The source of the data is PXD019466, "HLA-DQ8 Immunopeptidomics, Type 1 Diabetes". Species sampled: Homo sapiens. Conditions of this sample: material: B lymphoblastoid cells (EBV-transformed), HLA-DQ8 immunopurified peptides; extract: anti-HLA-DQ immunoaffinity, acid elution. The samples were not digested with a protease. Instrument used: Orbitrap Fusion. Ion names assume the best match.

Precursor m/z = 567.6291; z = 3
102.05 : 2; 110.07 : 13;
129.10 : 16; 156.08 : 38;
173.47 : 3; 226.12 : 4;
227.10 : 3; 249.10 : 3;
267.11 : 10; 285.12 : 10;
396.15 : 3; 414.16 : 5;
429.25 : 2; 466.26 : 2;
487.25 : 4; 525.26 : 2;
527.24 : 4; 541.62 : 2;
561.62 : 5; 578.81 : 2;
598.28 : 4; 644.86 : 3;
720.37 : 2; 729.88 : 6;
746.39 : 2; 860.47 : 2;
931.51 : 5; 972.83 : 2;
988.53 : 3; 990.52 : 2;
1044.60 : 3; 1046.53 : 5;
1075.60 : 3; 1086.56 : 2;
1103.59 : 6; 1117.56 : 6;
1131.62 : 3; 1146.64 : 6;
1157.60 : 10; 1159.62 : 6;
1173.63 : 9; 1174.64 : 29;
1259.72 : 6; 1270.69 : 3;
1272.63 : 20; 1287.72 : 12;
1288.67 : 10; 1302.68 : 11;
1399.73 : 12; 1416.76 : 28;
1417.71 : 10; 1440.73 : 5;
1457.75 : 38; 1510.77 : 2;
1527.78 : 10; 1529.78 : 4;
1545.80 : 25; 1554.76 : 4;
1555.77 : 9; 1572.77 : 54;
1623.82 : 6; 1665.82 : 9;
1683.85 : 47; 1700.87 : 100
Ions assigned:
- immonium E, 102.05
- immonium H, 110.07
- y1, 156.08
- b2-H2O, 226.12
- b2-NH3, 227.10
- y2-H2O, 267.11
- y2, 285.12
- y3-H2O, 396.15
- y3, 414.16
- b4, 429.25
- b9-NH3++, 487.25
- y4, 527.24
- precursor-H2O+++, 561.62
- b11-H2O++, 578.81
- y5, 598.28
- y13-H2O++, 720.37
- b9, 990.52
- a10, 1075.60
- b10-NH3, 1086.56
- b10, 1103.59
- a11, 1146.64
- b11-NH3, 1157.60
- b11, 1174.64
- a12, 1259.72
- b12-NH3, 1270.69
- y11, 1272.63
- b12, 1287.72
- b13-NH3, 1399.73
- b13, 1416.76
- y13-NH3, 1440.73
- y13, 1457.75
- b14-H2O, 1527.78
- b14, 1545.80
- y14-H2O, 1554.76
- y14, 1572.77
- precursor, 1700.87
Ranking: {"KDGKGARYNLAIEEH": "high, 99%"}
Mods: none | Molecular formula: C73H117N23O24 | Calculated monoisotopic mass: 1699.8642 Da | Explained intensity: 72% | Bonds covered: 9 of 14 | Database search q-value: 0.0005 | Species: Homo sapiens